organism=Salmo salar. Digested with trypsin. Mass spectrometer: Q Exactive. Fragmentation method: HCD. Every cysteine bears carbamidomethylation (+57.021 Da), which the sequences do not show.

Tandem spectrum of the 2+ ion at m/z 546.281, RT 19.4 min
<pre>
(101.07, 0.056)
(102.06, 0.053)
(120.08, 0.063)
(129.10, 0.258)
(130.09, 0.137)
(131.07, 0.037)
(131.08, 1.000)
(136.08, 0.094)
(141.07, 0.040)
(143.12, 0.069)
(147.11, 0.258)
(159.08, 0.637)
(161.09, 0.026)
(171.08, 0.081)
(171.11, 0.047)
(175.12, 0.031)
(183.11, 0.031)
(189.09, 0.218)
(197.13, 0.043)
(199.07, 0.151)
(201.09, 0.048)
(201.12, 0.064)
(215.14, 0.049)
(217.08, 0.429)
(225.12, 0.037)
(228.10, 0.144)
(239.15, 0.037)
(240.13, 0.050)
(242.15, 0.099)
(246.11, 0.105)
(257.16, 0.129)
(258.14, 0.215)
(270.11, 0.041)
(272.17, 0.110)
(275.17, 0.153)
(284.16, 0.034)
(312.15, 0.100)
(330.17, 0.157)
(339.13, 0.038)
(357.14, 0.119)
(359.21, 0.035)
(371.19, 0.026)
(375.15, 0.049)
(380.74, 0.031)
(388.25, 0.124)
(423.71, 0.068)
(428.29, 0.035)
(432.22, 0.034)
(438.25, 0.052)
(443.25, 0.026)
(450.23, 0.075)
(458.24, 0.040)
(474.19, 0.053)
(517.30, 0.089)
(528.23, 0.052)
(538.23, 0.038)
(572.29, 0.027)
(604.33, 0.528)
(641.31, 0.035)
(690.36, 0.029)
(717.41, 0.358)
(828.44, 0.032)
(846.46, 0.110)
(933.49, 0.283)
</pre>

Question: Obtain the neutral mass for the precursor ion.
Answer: Neutral mass = 2 × (m/z − 1.00728) = 1090.547 Da.

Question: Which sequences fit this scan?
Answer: SASEISEIQK
Conf.: 99%

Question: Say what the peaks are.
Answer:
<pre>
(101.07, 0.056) immonium Q
(102.06, 0.053) immonium E
(120.08, 0.063) ?
(129.10, 0.258) y1-H2O
(130.09, 0.137) y1-NH3
(131.07, 0.037) ?
(131.08, 1.000) a2
(136.08, 0.094) ?
(141.07, 0.040) b2-H2O
(143.12, 0.069) ?
(147.11, 0.258) y1
(159.08, 0.637) b2
(161.09, 0.026) ?
(171.08, 0.081) ?
(171.11, 0.047) ?
(175.12, 0.031) ?
(183.11, 0.031) internal-IS-H2O
(189.09, 0.218) internal-SE-CO
(197.13, 0.043) ?
(199.07, 0.151) internal-SE-H2O
(201.09, 0.048) ?
(201.12, 0.064) internal-IS
(215.14, 0.049) ?
(217.08, 0.429) internal-SE
(225.12, 0.037) ?
(228.10, 0.144) b3-H2O
(239.15, 0.037) ?
(240.13, 0.050) ?
(242.15, 0.099) internal-IQ
(246.11, 0.105) b3
(257.16, 0.129) y2-H2O
(258.14, 0.215) y2-NH3
(270.11, 0.041) ?
(272.17, 0.110) ?
(275.17, 0.153) y2
(284.16, 0.034) ?
(312.15, 0.100) internal-SEI-H2O
(330.17, 0.157) internal-SEI
(339.13, 0.038) ?
(357.14, 0.119) b4-H2O
(359.21, 0.035) y6^2+
(371.19, 0.026) internal-EIQ
(375.15, 0.049) b4
(380.74, 0.031) ?
(388.25, 0.124) y3
(423.71, 0.068) ?
(428.29, 0.035) ?
(432.22, 0.034) ?
(438.25, 0.052) ?
(443.25, 0.026) internal-ISEI
(450.23, 0.075) ?
(458.24, 0.040) y8-H2O^2+
(474.19, 0.053) ?
(517.30, 0.089) y4
(528.23, 0.052) ?
(538.23, 0.038) ?
(572.29, 0.027) ?
(604.33, 0.528) y5
(641.31, 0.035) ?
(690.36, 0.029) ?
(717.41, 0.358) y6
(828.44, 0.032) y7-H2O
(846.46, 0.110) y7
(933.49, 0.283) y8
</pre>

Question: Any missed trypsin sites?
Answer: None were missed.

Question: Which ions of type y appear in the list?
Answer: y1, y2, y3, y4, y5, y6, y7 and y8.

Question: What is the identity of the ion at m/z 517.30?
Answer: mz=517.30; ion=y4; description=the last 4 residues (EIQK), charge 1+

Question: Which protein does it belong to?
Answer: Leucine-rich repeat-containing protein DDB_G0290503 isoform X1 (LOC106569441, A0ABM3CUI0), residues 2016 to 2025.